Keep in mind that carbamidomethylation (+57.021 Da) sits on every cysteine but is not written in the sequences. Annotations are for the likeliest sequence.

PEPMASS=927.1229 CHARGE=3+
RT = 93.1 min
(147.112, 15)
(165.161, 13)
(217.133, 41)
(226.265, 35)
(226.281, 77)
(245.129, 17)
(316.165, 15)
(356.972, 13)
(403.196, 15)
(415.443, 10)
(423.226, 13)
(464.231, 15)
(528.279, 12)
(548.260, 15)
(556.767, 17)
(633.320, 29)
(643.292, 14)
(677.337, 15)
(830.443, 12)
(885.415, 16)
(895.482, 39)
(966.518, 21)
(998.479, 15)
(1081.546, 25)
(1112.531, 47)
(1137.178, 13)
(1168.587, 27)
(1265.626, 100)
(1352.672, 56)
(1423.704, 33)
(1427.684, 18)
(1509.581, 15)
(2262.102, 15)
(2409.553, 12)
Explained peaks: 147.112: y1, 217.133: PF-CO internal, 245.129: PF internal, 316.165: PFA internal, 403.196: PFAS internal, 464.231: b9++, 528.279: b5, 548.260: b11-NH3++, 556.767: b11++, 633.320: y13++, 643.292: b6, 895.482: y9, 966.518: y10, 998.479: b10, 1081.546: y11, 1112.531: b11, 1168.587: y12, 1265.626: y13, 1352.672: y14, 1423.704: y15, 1427.684: b14
Top candidate: DGNKLDLGNANPFASPSDAGSLASVAYK
Estimated confidence: 90%
Alternatives: none found
Elemental formula: C120H187N33O43; Precursor error: +0.3 ppm; Matched intensity: 69%; Backbone bonds with an ion: 13 of 27; Organism: Chlamydomonas reinhardtii; Residues whose order the peaks leave open: D1-L5, L7-N9, P12-F13, G20-Y27

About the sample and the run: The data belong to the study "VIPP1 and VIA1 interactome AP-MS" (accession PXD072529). Organisms in this study: Synechocystis sp. PCC 6803 and Chlamydomonas reinhardtii. Recorded for this sample: extract: co-immunoprecipitation eluate, in-gel trypsin digest. The proteins were cleaved with trypsin. Dissociation method: HCD.